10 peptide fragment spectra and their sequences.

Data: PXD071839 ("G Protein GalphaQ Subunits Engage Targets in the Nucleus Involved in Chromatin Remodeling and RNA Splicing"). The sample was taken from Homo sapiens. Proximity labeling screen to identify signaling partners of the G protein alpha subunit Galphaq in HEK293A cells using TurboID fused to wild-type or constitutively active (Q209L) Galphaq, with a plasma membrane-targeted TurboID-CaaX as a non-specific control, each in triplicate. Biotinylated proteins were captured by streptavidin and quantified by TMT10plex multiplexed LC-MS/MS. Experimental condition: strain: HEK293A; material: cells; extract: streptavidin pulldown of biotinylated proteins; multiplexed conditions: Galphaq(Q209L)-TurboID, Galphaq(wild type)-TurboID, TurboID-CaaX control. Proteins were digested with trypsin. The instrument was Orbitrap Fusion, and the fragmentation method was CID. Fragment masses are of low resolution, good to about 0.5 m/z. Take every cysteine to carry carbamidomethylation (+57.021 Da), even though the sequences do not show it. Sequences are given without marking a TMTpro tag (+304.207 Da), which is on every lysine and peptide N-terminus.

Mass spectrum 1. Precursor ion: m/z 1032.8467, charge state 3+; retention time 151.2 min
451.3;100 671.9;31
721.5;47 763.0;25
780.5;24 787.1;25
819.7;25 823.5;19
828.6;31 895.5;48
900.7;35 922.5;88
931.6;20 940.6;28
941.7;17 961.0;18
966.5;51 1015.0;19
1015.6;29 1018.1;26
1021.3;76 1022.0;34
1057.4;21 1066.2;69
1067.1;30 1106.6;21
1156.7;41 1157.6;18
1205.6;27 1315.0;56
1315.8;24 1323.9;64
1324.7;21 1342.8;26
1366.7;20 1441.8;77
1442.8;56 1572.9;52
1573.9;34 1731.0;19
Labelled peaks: y1+ +K at 451.3; y4+ +DDV at 780.5; y5+ +D at 895.5; y10+ at 1366.7; y12++ +GT at 763.0; y13++ +M at 828.6; b5+ at 940.6; b7+ +TD at 1156.7; b8+ +W at 1342.8; b8++ at 671.9; b9+ +V at 1441.8; b9++ at 721.5; b10+ +M at 1572.9; b10++ at 787.1; b12+ +GT at 1731.0; b16++ at 1066.2; b21++ at 1323.9; b5-H2O+ at 922.5; b13-H2O++ at 900.7; b16-H2O++ at 1057.4; b21-H2O++ at 1315.0; y6+ or b14++ at 966.5; b5+ isotope at 941.7; b7+ isotope at 1157.6; b9+ isotope at 1442.8; b10+ isotope at 1573.9
Call: MVEYLTDWVMGTSNQAADDDVK
ID confidence: 90%
Monoisotopic mass: 3095.5077 Da

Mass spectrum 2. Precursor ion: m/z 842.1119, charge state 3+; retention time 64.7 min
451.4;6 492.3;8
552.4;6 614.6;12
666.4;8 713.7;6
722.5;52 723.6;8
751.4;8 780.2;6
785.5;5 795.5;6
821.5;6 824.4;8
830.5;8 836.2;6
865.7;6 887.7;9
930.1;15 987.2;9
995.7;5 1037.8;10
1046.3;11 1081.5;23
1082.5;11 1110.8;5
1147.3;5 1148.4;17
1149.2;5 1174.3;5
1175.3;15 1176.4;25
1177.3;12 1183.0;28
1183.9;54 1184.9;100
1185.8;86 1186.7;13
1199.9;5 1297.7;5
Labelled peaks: y1+ +K at 451.4; y2+ +T at 552.4; y3+ +N at 666.4; y4+ +E at 795.5; y5++ +K at 614.6; y7++ +SE at 722.5; y8++ +D at 780.2; y10++ +SQ at 887.7; y12++ +SE at 995.7; y13++ +T at 1046.3; b4+ at 751.4; b7+ +SQD at 1081.5; b9+ +SE at 1297.7; b10++ +K at 865.7; b11++ +E at 930.1; b12++ +N at 987.2; b13++ +T at 1037.8; b7+ isotope at 1082.5
Call: ETSESQDSEKENTK
ID confidence: 99%
Monoisotopic mass: 2523.3122 Da

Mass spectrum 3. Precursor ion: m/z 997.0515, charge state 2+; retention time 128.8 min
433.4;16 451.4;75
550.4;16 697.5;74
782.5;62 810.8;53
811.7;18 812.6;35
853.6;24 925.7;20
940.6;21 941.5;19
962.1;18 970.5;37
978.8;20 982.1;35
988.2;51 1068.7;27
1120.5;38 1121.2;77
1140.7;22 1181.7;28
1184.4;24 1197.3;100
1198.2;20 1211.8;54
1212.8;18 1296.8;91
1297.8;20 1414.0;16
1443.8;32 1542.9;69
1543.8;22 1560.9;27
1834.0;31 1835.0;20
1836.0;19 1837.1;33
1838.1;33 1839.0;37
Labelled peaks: y1+ +K at 451.4; y2+ +V at 550.4; y3+ +F at 697.5; y4+ +D at 812.6; y5+ +L at 925.7; y7+ +SQ at 1140.7; y8+ +A at 1211.8; y10+ +SD at 1414.0; y11+ +F at 1560.9; b1+ +Q at 433.4; b4+ +FSD at 782.5; b5+ +A at 853.6; b6+ +S at 940.6; b7+ +Q at 1068.7; b8+ +L at 1181.7; b9+ +D at 1296.8; b10+ +F at 1443.8; b11+ +V at 1542.9; precursor-H2O++ at 988.2; y8+ isotope at 1212.8; b9+ isotope at 1297.8; b11+ isotope at 1543.8
Call: QFSDASQLDFVK
ID confidence: 99%
Monoisotopic mass: 1992.0813 Da

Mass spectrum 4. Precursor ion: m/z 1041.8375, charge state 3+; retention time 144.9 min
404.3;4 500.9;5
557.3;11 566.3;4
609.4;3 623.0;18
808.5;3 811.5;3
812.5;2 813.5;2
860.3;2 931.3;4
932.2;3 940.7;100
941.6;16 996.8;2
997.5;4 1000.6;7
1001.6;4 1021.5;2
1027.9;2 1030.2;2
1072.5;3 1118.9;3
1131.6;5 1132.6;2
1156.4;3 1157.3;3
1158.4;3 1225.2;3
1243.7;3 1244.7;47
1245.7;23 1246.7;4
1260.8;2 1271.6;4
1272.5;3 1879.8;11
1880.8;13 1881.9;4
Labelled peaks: y4+ at 609.4; y6+ +AQ at 808.5; y15+ at 1879.8; y15++ at 940.7; b1+ +V at 404.3; b8+ at 1131.6; b8++ at 566.3; b9+ +I at 1244.7; b9++ at 623.0; b7-H2O+ at 1000.6; b8-H2O++ at 557.3; b7-H2O+ isotope at 1001.6; b9+ isotope at 1245.7; y15+ isotope at 1880.8
Call: VPDEDASLIPPEMDNECVAQTWFR
ID confidence: 90%
Monoisotopic mass: 3122.4650 Da

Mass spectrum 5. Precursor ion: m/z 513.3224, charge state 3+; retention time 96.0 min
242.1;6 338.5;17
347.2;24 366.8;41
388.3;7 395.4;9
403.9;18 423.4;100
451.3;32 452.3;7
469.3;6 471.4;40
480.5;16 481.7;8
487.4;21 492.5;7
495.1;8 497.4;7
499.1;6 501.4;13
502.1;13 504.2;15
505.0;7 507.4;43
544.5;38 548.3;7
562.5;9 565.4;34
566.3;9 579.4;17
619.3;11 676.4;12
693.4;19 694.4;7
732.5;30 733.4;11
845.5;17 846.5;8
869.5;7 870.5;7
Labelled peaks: y1+ +K at 451.3; y2+ +N at 565.4; y3+ +Q at 693.4; y3++ at 347.2; y4++ +L at 403.9; b3+ +SQV at 619.3; b4+ +L at 732.5; b4++ at 366.8; b5+ +L at 845.5; b5++ at 423.4; b6++ +Q at 487.4; b7++ +N at 544.5; y2-NH3+ at 548.3; y3-NH3+ at 676.4; precursor-H2O+++ at 507.4; y1+ isotope at 452.3; y2+ isotope at 566.3; y3+ isotope at 694.4; b4+ isotope at 733.4; b5+ isotope at 846.5
Call: SQVLLQNK
ID confidence: 99%
Monoisotopic mass: 1536.9485 Da

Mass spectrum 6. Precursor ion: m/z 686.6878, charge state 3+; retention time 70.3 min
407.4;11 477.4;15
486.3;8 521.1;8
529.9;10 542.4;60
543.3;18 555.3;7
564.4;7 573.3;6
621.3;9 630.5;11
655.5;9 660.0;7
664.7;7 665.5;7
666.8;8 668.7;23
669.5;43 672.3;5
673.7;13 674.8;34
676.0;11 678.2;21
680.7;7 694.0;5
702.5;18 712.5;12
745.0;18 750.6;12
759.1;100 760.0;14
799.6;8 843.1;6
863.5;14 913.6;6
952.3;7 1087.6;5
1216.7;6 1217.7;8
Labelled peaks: y5+ at 542.4; y6+ +I at 655.5; y7+ +G at 712.5; y8+ +S at 799.6; y9+ +N at 913.6; y11+ +SS at 1087.6; b4++ at 407.4; b6++ +SA at 486.3; b7++ +S at 529.9; b8++ +S at 573.3; b9++ +N at 630.5; b10++ +S at 673.7; b11++ +G at 702.5; b12++ +I at 759.1; b14++ +PA at 843.1; b8-H2O++ at 564.4; b9-H2O++ at 621.3; precursor-H2O+++ at 680.7
Call: EHLESASSNSGIPAAQR
ID confidence: 99%
Monoisotopic mass: 2057.0462 Da

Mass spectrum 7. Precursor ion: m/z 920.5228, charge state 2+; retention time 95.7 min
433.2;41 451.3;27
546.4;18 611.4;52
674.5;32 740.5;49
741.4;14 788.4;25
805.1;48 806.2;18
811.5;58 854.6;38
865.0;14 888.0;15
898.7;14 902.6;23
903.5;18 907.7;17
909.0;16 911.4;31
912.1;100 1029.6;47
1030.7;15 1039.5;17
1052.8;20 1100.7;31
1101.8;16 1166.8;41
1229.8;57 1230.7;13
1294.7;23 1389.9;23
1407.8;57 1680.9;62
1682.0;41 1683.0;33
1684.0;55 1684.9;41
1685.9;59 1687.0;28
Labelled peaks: y1+ +K at 451.3; y2+ +C at 611.4; y3+ +E at 740.5; y4+ +A at 811.5; y6+ +QL at 1052.8; y7+ +N at 1166.8; y8+ +Q at 1294.7; y9+ +L at 1407.8; b1+ +Q at 433.2; b2+ +L at 546.4; b3+ +Q at 674.5; b4+ +N at 788.4; b6+ +QL at 1029.6; b7+ +A at 1100.7; b8+ +E at 1229.8; b9+ or y9-H2O+ at 1389.9; precursor-H2O++ at 911.4; y3+ isotope at 741.4; b6+ isotope at 1030.7; b7+ isotope at 1101.8; b8+ isotope at 1230.7
Call: QLQNQLAECK
ID confidence: 99%
Monoisotopic mass: 1839.0170 Da

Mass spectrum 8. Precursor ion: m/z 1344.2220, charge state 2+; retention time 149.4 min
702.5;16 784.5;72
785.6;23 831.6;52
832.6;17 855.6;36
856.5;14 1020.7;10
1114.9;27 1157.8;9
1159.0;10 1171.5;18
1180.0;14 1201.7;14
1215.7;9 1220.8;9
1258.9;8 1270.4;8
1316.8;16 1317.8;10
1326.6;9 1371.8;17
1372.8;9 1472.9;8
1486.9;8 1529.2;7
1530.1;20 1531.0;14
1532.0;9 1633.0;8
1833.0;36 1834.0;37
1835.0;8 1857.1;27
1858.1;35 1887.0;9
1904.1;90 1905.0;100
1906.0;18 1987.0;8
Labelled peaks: y7+ at 784.5; y8+ +A at 855.6; y11+ +CSL at 1215.7; y12+ +T at 1316.8; y14+ +GL at 1486.9; y18+ at 1857.1; b4+ at 702.5; b5+ +E at 831.6; b9+ at 1201.7; b10+ +G at 1258.9; b11+ +L at 1371.8; b12+ +T at 1472.9; b13+ +C at 1633.0; b15+ +SL at 1833.0; b16+ +A at 1904.1; b16-NH3+ at 1887.0; y7+ isotope at 785.6; b5+ isotope at 832.6; y8+ isotope at 856.5; y12+ isotope at 1317.8; b11+ isotope at 1372.8; b15+ isotope at 1834.0; y18+ isotope at 1858.1; b16+ isotope at 1905.0
Call: ALNVEPDGTGLTCSLAPNIISQL
ID confidence: 90%
Monoisotopic mass: 2686.4172 Da

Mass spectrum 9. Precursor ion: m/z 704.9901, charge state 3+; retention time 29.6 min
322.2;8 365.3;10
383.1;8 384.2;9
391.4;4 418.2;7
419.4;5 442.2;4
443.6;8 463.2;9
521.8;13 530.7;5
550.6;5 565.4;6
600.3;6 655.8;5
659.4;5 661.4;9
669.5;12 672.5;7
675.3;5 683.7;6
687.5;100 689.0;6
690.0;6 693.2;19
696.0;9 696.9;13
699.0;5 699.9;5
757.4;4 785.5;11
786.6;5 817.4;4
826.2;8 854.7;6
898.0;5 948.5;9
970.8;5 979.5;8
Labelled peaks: y5+ at 463.2; y6+ +H at 600.3; y8+ +GQ at 785.5; y9+ +Y at 948.5; b1+ +H at 442.2; b6+ at 817.4; b12++ at 693.2; b13++ +Q at 757.4; b14++ +H at 826.2; b15++ +G at 854.7; b16++ +S at 898.0; y8+ isotope at 786.6
Call: HGSSSGSSSSYGQHGSGSR
ID confidence: 99%
Monoisotopic mass: 2111.9541 Da

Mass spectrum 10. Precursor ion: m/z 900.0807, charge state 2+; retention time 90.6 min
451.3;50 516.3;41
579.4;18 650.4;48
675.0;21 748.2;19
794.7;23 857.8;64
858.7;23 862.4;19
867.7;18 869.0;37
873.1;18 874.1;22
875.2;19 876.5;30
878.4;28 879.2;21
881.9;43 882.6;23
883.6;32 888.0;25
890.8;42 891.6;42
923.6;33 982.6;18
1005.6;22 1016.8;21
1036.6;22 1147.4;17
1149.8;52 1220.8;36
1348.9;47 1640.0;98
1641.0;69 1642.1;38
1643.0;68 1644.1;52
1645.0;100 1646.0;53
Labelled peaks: y1+ +K at 451.3; y2+ +Q at 579.4; y3+ +A at 650.4; y5+ +LL at 876.5; y6+ +E at 1005.6; b2+ +GK at 794.7; b3+ +E at 923.6; b4+ +L at 1036.6; b5+ +L at 1149.8; b6+ +A at 1220.8; b7+ +Q at 1348.9; b7++ at 675.0; precursor-H2O++ at 890.8
Call: GKELLAQK
ID confidence: 99%
Monoisotopic mass: 1798.1498 Da